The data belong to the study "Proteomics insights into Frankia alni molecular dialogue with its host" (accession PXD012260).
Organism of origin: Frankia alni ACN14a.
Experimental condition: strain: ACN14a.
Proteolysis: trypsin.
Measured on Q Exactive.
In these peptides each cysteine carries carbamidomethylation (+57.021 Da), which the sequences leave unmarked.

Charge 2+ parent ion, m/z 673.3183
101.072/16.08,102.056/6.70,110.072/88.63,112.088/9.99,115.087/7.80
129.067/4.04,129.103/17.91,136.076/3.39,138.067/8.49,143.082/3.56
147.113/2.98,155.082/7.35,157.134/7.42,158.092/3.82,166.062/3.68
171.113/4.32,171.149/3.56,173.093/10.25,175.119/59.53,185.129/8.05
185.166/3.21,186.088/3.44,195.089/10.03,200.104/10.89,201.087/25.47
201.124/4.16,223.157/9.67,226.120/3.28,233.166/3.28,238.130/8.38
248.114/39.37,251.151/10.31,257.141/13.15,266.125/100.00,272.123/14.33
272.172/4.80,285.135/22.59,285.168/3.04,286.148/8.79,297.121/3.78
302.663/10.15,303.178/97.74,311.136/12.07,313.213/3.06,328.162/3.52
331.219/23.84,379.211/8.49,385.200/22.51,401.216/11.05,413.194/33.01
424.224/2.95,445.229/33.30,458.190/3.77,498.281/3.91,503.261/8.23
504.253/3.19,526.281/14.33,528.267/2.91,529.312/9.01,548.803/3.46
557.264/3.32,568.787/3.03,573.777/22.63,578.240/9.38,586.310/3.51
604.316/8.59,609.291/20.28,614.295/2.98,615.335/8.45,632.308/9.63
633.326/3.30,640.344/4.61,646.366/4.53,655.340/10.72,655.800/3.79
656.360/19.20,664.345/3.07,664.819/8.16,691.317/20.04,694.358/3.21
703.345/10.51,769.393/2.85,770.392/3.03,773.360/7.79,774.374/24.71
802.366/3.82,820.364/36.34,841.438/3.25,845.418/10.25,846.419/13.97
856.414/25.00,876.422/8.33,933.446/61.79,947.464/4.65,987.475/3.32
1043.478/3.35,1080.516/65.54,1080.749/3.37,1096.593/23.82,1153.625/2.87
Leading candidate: GAHFIELCDQR (prob. 99%)
Mods: only the fixed ones
Formula: C57H88N18O18S
Theoretical neutral mass: 1344.6245 Da
Matched intensity: 56%
Bonds covered: 8 of 10
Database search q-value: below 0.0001
Protein match: Propionyl-CoA carboxylase beta chain (accD, Q0RL03)
Location: 381-391
Precursor neutral mass: 1344.622 Da
Order not fixed by the main ion series: G1-A2, C8-D9
Peak identities: 101.072 = a2, 102.056 = imm. E, 110.072 = imm. H, 112.088 = imm. R-NH3, 129.067 = b2, 158.092 = y1-NH3, 175.119 = y1, 238.130 = a3, 248.114 = b3-H2O, 257.141 = int HF-CO, 266.125 = b3, 285.135 = int HF, 285.168 = y2-H2O, 286.148 = y2-NH3, 303.178 = y2, 328.162 = b6++, 385.200 = a4, 413.194 = b4, 498.281 = a5, 526.281 = b5, 578.240 = y4, 609.291 = y9++, 691.317 = y5, 820.364 = y6, 933.446 = y7, 1080.516 = y8